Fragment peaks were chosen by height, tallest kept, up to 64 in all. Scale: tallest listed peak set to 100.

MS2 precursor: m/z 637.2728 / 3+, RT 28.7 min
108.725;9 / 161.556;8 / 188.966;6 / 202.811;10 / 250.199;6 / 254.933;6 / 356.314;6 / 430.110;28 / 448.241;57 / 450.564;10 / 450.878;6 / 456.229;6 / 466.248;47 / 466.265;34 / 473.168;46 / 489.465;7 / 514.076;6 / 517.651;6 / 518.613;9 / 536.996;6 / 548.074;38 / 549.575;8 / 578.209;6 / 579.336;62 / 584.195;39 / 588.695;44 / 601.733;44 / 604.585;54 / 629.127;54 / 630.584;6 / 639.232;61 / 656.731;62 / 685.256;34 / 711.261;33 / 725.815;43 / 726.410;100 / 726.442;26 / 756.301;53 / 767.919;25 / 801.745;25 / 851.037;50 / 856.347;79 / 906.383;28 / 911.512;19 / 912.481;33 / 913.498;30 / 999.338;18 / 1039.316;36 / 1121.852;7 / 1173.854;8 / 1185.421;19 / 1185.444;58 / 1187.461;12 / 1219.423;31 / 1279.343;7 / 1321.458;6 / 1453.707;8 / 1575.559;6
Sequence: VVY(+79.97)ENAY(+79.97)GQFIGPHR 99%
Mods: phosphorylation on Y3 and phosphorylation on Y7 | Mass error: +0.2 ppm | Matched intensity: 30% | Protein match: Thioredoxin reductase 1, cytoplasmic (TXNRD1, Q16881) | Species: Homo sapiens | Residues the ladder does not order: Y3-N5, G8-Q9, G12-R15
Explained peaks:
y4: 466.248
y5: 579.336
b5: 685.256
y12-H2O++: 725.815
y6: 726.410
b6: 756.301
y13++: 856.347
b7: 999.338
b8-NH3: 1039.316

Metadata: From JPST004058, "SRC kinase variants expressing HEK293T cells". The material is from Homo sapiens. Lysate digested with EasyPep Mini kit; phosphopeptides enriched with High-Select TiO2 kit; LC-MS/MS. Recorded for this sample: strain: HEK293T; material: cell lysate; extract: TiO2 phosphopeptide enrichment. Digestion of the proteins employed trypsin.